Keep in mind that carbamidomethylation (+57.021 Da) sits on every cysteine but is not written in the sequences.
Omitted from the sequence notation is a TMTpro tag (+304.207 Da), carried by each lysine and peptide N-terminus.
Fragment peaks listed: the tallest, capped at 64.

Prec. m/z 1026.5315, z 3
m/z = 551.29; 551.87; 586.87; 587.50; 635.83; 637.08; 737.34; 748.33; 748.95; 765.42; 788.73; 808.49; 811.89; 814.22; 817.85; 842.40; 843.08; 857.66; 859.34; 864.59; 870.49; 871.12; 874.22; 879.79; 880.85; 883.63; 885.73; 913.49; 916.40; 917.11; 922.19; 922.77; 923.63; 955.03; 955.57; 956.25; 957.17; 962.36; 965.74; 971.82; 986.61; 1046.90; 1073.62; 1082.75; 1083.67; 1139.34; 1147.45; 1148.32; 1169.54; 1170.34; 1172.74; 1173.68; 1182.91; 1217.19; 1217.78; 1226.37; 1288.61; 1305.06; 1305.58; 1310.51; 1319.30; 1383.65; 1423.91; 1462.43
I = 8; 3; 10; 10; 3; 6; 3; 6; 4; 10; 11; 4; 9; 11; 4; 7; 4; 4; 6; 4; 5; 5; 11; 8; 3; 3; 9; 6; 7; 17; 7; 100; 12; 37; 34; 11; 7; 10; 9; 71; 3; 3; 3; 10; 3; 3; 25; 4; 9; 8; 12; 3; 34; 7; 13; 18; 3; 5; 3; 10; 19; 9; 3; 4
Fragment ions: 1169.54: y10 | 737.34: b1 | 551.29: b4++ | 1172.74: b5 | 586.87: b5++ | 814.22: b9++ | 955.03: b12++ | 1082.75: b15++ | 1147.45: b16++ | 765.42: b16+++ | 1182.91: b17++ | 1226.37: b18++ | 1319.30: b19++ | 1383.65: b20++ | 922.77: b20+++ | 971.82: b21+++ | 808.49: a2 | 1173.68: b5 13C
Match: KVQHAPPEMGPQPSAEASWQFF
Confidence: 0.99
Calculated mass: 3076.5726 Da; Intensity explained: 55%; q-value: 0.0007; Cleavage: one end was not made by the enzyme; Residues the ladder does not order: V2-H4, P6-M9, G10-Q12, P13-A15

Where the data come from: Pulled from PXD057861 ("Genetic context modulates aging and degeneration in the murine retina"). The origin of the sample is Mus musculus. Sample conditions: material: retina; mixed conditions: nine mouse strains at 4, 12 and 18 months, both sexes, plus pooled carrier channel. The digestion used trypsin. Peptides were fragmented with CID and the spectra were recorded on Orbitrap Eclipse. Expect fragment mass errors of up to 0.5 m/z.